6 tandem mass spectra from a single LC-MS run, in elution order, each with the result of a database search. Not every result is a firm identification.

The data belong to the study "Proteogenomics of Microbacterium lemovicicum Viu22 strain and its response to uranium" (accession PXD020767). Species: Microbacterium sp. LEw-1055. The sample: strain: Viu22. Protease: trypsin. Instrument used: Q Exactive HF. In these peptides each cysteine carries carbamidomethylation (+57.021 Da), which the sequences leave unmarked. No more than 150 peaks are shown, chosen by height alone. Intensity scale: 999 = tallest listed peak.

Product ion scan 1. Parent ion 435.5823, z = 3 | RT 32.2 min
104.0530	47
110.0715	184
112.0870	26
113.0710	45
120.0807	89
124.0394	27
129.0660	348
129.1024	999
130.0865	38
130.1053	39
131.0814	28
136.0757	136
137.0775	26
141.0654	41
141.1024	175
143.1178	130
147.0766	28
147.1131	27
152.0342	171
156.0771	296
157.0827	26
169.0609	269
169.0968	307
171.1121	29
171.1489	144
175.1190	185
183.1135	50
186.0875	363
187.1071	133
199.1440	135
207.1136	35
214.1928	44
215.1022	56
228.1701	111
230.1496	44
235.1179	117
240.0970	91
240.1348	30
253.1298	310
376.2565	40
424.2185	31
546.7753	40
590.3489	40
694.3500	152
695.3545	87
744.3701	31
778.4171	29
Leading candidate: unidentified

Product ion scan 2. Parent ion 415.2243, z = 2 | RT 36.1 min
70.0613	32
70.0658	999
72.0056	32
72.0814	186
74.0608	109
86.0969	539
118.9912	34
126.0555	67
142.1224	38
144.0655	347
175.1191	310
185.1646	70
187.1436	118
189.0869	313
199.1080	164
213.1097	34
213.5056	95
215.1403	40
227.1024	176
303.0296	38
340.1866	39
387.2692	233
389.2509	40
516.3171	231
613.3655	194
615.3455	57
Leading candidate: DTPEIVR (0.70); else other (0.30)
Fragment annotation: 175.1191 y(1), 387.2692 y(3), 516.3171 y(4), 613.3655 y(5), 189.0869 a(2), 199.1080 int(TP), 227.1024 int(PE), 340.1866 int(PEI), 70.0658 imm P, 72.0814 imm V, 74.0608 imm T, 86.0969 imm L/I

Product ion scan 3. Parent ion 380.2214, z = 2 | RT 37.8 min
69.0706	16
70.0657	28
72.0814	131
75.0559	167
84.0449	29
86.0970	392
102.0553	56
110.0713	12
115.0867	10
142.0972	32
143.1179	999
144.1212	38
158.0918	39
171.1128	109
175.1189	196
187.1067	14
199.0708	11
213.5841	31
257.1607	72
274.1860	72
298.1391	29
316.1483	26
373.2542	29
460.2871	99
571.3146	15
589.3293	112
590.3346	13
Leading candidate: GIESVVR (0.85); else other (0.15)
Precursor mass error: -0.5 ppm
Fragment annotation: 175.1189 y(1), 274.1860 y(2), 373.2542 y(3), 460.2871 y(4), 589.3293 y(5), 171.1128 b(2), 158.0918 y(1)-NH3, 257.1607 y(2)-NH3, 571.3146 y(5)-H2O, 143.1179 a(2), 187.1067 int(SV), 298.1391 int(ESV-H2O), 316.1483 int(ESV), 72.0814 imm V, 84.0449 imm E-H2O, 86.0970 imm L/I, 102.0553 imm E, 144.1212 a(2) 13C, 590.3346 y(5) 13C

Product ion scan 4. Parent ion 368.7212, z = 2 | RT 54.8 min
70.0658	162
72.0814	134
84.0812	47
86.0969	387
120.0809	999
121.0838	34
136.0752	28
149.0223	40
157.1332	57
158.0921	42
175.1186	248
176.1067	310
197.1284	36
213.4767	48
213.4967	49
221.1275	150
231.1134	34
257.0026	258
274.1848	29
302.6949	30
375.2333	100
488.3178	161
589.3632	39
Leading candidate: no confident match

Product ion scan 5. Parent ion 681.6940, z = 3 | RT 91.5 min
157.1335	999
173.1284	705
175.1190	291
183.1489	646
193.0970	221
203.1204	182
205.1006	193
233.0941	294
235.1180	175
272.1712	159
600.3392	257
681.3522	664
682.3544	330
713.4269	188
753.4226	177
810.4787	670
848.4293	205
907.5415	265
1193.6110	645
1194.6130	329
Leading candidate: not identified

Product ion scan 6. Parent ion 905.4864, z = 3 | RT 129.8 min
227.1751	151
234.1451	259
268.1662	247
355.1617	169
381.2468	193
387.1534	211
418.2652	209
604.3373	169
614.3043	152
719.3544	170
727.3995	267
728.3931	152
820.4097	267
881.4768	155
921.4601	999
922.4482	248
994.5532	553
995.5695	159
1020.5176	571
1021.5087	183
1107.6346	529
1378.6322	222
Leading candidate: no confident match